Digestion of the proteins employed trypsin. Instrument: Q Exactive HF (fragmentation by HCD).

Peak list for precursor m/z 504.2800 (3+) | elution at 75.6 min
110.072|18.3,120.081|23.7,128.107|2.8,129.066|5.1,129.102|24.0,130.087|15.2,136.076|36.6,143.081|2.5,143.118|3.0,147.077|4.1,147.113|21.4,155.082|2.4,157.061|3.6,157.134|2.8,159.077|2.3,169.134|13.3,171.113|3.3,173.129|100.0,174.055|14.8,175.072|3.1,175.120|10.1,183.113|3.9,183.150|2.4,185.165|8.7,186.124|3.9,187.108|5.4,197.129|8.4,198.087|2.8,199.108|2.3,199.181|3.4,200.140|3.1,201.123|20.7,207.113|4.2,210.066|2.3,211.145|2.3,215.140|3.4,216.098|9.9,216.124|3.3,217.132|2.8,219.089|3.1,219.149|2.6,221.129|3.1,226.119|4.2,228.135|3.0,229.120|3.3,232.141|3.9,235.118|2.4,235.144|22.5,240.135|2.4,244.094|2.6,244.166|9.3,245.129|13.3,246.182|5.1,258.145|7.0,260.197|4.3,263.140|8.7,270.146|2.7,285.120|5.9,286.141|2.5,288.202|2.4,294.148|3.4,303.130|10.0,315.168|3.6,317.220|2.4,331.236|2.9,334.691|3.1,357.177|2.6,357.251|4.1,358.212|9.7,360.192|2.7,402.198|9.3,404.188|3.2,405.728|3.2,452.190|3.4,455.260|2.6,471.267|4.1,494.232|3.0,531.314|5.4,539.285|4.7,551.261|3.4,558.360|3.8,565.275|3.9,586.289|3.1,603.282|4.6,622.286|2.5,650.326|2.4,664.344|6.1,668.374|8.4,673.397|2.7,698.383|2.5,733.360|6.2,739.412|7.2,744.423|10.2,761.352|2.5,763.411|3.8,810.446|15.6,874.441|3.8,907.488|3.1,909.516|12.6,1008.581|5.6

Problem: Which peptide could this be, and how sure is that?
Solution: SLSSQVVAAHGDIVK
Match confidence: secure
Alternatives: none found

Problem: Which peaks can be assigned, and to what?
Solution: 147.113 is y1, 246.182 is y2, 531.314 is y5, 668.374 is y6, 334.691 is y6++, 739.412 is y7, 810.446 is y8, 405.728 is y8++, 909.516 is y9, 455.260 is y9++, 1008.581 is y10, 201.123 is b2, 129.102 is y1-H2O, 130.087 is y1-NH3, 183.113 is b2-H2O, 270.146 is b3-H2O, 357.177 is b4-H2O, 173.129 is a2, 285.120 is internal-SSQ-H2O, 286.141 is internal-GDI, 303.130 is internal-SSQ, 315.168 is internal-SQV, 402.198 is internal-SSQV, 110.072 is imm H

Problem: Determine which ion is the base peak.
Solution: The peak at m/z 173.129 is a2: the first 2 residues (SL), charge 1+, minus CO.

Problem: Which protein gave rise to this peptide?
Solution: Myosin IA (hum-5, G5ECZ0, Caenorhabditis elegans), residues 321 to 335.

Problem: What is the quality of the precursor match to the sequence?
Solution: +2.0 ppm, based on a calculated m/z of 504.2790.